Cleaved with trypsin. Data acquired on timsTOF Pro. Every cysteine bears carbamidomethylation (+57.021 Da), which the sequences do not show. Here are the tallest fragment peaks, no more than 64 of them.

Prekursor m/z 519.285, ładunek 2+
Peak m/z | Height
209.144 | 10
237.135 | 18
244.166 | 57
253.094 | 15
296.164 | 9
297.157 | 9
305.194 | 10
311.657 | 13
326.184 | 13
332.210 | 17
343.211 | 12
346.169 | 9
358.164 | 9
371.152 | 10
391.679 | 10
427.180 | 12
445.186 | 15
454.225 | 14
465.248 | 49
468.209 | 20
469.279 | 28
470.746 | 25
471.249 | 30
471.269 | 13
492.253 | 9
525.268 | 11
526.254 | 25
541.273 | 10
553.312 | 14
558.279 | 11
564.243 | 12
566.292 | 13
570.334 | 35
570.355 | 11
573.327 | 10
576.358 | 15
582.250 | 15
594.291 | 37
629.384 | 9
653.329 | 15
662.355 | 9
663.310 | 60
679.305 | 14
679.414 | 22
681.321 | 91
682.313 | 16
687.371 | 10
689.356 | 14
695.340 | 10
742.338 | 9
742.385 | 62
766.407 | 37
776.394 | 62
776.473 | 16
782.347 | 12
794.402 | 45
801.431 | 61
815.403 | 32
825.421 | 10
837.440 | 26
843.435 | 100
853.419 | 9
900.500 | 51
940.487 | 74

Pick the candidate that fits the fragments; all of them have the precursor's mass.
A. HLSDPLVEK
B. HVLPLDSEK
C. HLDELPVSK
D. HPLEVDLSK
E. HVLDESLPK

Candidate E.

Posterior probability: 99%
Fragment matches: 209.144 = a2, 237.135 = b2, 244.166 = y2, 332.210 = b3-H2O, 358.164 = LDE internal, 465.248 = b4, 566.292 = a5, 573.327 = y5, 594.291 = b5, 653.329 = a6, 663.310 = b6-H2O, 681.321 = b6, 766.407 = a7, 776.394 = b7-H2O, 794.402 = b7, 801.431 = y7, 900.500 = y8